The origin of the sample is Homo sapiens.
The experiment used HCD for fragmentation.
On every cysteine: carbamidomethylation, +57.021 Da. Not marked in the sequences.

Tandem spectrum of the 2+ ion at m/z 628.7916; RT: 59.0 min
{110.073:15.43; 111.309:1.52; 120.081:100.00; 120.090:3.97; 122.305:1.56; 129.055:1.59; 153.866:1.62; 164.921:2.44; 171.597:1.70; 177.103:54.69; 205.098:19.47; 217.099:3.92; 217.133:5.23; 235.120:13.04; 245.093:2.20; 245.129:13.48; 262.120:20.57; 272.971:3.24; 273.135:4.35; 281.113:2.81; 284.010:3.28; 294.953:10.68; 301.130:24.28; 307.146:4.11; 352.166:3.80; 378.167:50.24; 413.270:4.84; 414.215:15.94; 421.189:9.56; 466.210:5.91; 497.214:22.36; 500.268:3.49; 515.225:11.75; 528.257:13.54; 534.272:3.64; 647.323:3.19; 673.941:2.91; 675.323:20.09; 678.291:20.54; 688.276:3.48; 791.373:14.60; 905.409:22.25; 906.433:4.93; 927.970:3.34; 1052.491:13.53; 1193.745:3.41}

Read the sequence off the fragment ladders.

The neutral mass is 1255.569 Da for the 2+ precursor at m/z 628.7916.

y ladder, starting at 19.018 for water plus a proton, read from the C-terminus:
y2 281.113: +262.095 = a gap consistent with D + F, or M + M
y3 378.167: +97.054 = P
y4 515.225: +137.058 = H
y5 678.291: +163.066 = Y
y6 791.373: +113.082 = L/I
y7 905.409: +114.036 = N
y8 1052.491: +147.082 = F
Last y ion to whole peptide (MH+): 204.08 = a gap consistent with F + G

We read the b series from the N-terminus, starting from a proton (1.007):
b2 205.098: +204.091 = a gap consistent with F + G
b3 352.166: +147.068 = F
b4 466.210: +114.044 = N

So far the sequence reads <gap 204.091>FNLYHP<gap 262.095>, with masses in place of the unread parts. L = Leu or Ile.

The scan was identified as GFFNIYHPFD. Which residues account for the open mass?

204.091 Da is GF, whose residues add up to 204.090.
262.095 Da is FD, whose residues add up to 262.095.
Peptide mass: 1255.566 Da (calculated).

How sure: secure
Annotation: imm. F = 120.081, a2 = 177.103, y3 = 378.167, internal YH = 301.130, y4-H2O = 497.214, y7 = 905.409, internal FN = 262.120, y5 = 678.291, b2 = 205.098, internal IYH = 414.215, imm. H = 110.073, y6 = 791.373, internal NIYH = 528.257, y8 = 1052.491, internal PF = 245.129, internal HP = 235.120, y4 = 515.225, b4 = 466.210, internal PF-CO = 217.133, internal YH-CO = 273.135, b3 = 352.166, y2 = 281.113